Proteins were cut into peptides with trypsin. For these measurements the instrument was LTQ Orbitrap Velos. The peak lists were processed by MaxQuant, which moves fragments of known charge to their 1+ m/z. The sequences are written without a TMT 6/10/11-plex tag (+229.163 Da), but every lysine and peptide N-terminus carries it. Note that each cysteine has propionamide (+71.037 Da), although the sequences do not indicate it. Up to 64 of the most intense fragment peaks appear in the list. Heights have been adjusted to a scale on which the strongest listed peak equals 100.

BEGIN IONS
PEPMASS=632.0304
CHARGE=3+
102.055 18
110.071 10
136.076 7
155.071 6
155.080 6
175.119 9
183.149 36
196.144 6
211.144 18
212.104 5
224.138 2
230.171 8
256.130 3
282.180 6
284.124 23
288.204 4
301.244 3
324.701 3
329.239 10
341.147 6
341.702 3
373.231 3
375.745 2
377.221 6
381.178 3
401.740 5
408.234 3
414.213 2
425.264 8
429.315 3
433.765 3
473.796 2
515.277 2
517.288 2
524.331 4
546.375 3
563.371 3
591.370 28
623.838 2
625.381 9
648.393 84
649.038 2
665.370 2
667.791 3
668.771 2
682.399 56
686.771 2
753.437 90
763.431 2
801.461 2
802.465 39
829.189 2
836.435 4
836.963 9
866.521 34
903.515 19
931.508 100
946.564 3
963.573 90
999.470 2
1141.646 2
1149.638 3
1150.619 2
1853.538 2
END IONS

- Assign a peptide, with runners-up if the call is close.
  VVYGPGEPLAGTVHLR
Probability correct: 99%

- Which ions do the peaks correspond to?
  immonium E (102.055), immonium H (110.071), immonium Y (136.076), internal-GP (155.080), y_1 (175.119), internal-PL-CO (183.149), internal-PL (211.144), internal-GPG (212.104), tag ion (230.171), internal-PLA (282.180), internal-PGE (284.124), y_2 (288.204), a_1 (301.244), b_1 (329.239), internal-GPGE (341.147), y_6^2 (341.702), y_7^2 (377.221), internal-PGEP (381.178), y_3-NH3 (408.234), y_3 (425.264), y_8^2 (433.765), y_4 (524.331), a_3 (563.371), b_3 (591.370), y_5 (625.381), b_4 (648.393), y_6-NH3 (665.370), y_6 (682.399), y_7 (753.437), b_6 (802.465), y_8 (866.521), a_7 (903.515), b_7 (931.508), y_9 (963.573), b_9 (1141.646), y_11 (1149.638)

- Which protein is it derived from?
  Arrestin domain-containing protein 1 (Arrdc1, Q99KN1), residues 16 to 31.

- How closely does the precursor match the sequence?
  The calculated m/z is 632.0298, so the error is +1.0 ppm.

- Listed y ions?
  y1, y2, y3, y4, y5, y6, y7, y8, y9 and y11.